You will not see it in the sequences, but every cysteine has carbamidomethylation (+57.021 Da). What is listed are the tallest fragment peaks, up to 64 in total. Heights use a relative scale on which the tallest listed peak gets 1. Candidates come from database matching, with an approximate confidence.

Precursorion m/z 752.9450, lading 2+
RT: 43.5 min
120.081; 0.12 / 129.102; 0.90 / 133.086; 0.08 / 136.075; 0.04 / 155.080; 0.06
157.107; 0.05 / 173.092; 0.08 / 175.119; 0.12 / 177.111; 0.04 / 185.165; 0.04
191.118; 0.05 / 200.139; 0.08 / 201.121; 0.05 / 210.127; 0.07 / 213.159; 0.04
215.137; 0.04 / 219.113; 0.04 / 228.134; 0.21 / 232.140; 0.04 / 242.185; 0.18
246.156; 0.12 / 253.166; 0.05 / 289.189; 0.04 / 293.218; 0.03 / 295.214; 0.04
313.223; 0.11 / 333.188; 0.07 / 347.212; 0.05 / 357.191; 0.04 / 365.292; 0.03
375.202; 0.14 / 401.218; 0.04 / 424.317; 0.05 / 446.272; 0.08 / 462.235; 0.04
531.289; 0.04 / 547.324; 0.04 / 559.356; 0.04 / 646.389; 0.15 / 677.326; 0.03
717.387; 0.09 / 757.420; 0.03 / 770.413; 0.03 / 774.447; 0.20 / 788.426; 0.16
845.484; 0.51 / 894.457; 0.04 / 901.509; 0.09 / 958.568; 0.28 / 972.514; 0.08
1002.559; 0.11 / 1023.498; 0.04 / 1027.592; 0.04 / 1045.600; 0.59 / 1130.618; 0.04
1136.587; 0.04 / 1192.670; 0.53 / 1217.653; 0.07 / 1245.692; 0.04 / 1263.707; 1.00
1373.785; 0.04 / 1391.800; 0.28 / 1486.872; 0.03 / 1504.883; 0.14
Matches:
- IKAFSLAQSILTGR (high)
Modified residues: none; Elemental formula: C68H117N19O19; Calculated mass: 1503.8773 Da; Precursor error: -1.2 ppm; Matched intensity: 62%; Bond coverage: 13 of 13; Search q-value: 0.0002; From protein: Large ribosomal subunit protein bL32c (rpl32, Q6YXQ4); Neutral mass: 1503.875 Da; Order not shown by the fragments: none
Marked peaks:
120.081; 0.12 <imm F> / 129.102; 0.90 <n/a> / 133.086; 0.08 <n/a> / 136.075; 0.04 <n/a> / 155.080; 0.06 <n/a>
157.107; 0.05 <y1-H2O> / 173.092; 0.08 <n/a> / 175.119; 0.12 <y1> / 177.111; 0.04 <n/a> / 185.165; 0.04 <n/a>
191.118; 0.05 <internal AF-CO> / 200.139; 0.08 <internal KA> / 201.121; 0.05 <internal SL> / 210.127; 0.07 <n/a> / 213.159; 0.04 <n/a>
215.137; 0.04 <internal LT> / 219.113; 0.04 <internal AF> / 228.134; 0.21 <n/a> / 232.140; 0.04 <y2> / 242.185; 0.18 <b2>
246.156; 0.12 <n/a> / 253.166; 0.05 <n/a> / 289.189; 0.04 <n/a> / 293.218; 0.03 <n/a> / 295.214; 0.04 <b3-H2O>
313.223; 0.11 <b3> / 333.188; 0.07 <y3> / 347.212; 0.05 <n/a> / 357.191; 0.04 <n/a> / 365.292; 0.03 <n/a>
375.202; 0.14 <n/a> / 401.218; 0.04 <n/a> / 424.317; 0.05 <n/a> / 446.272; 0.08 <y4> / 462.235; 0.04 <n/a>
531.289; 0.04 <n/a> / 547.324; 0.04 <b5> / 559.356; 0.04 <y5> / 646.389; 0.15 <y6> / 677.326; 0.03 <n/a>
717.387; 0.09 <n/a> / 757.420; 0.03 <y7-NH3> / 770.413; 0.03 <n/a> / 774.447; 0.20 <y7> / 788.426; 0.16 <n/a>
845.484; 0.51 <y8> / 894.457; 0.04 <n/a> / 901.509; 0.09 <n/a> / 958.568; 0.28 <y9> / 972.514; 0.08 <n/a>
1002.559; 0.11 <n/a> / 1023.498; 0.04 <n/a> / 1027.592; 0.04 <y10-H2O> / 1045.600; 0.59 <y10> / 1130.618; 0.04 <n/a>
1136.587; 0.04 <n/a> / 1192.670; 0.53 <y11> / 1217.653; 0.07 <n/a> / 1245.692; 0.04 <y12-H2O> / 1263.707; 1.00 <y12>
1373.785; 0.04 <y13-H2O> / 1391.800; 0.28 <y13> / 1486.872; 0.03 <n/a> / 1504.883; 0.14 <precursor>
Probably mixed in: TALSQTLASVVADAR [z=2] - b2 173.092, y2 246.156, y5 531.289, y7 717.387, y8 788.426, y9 901.509, y10 1002.559, y11 1130.618, y12 1217.653

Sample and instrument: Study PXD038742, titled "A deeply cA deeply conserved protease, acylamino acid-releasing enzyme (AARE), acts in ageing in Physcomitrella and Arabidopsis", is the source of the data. Sample conditions: organism: Physcomitrella patens. Enzymatic digestion was performed using trypsin. Acquisition instrument: Q Exactive.